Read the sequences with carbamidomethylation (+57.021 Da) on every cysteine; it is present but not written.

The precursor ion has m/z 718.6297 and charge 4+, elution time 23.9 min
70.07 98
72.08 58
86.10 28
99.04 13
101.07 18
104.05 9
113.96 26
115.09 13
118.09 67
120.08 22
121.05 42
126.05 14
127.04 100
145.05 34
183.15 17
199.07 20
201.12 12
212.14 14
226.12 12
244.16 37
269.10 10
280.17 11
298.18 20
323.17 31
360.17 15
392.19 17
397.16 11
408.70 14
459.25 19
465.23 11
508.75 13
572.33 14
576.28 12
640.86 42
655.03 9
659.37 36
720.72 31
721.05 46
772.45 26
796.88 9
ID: MHQPPQPLSPTVMFPPQSVLSLSQPK - 0.90
Modifications: none
Formula: C130H207N33O36S2
Matched intensity: 57%
Backbone bonds with an ion: 12 of 25
Peaks accounted for: {"Imm-P": 70.07, "Imm-V": 72.08, "y12++": 640.86, "y2": 244.16, "y6": 659.37, "int(QPP)": 323.17, "Imm-L/I": 86.10, "y7": 772.45, "Imm-F": 120.08, "int(PLS)": 298.18, "y4": 459.25, "Imm-Q": 101.07, "b6++": 360.17, "y5": 572.33, "b2-H2O++": 126.05, "b7++": 408.70, "b9++": 508.75, "int(LS)": 201.12, "int(PTVMF)": 576.28, "int(QP)": 226.12, "b3": 397.16, "int(PLS-H2O)": 280.17, "b8++": 465.23, "b2": 269.10, "Imm-M": 104.05}

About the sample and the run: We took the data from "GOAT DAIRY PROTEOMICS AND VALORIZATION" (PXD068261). The sample was sourced from Capra hircus. Sample details: strain: Murciano-Granadina; material: mature milk whey; time: full lactation; method: reversed-phase LC-MS/MS, positive mode, Q-TOF. The proteins were cleaved with trypsin.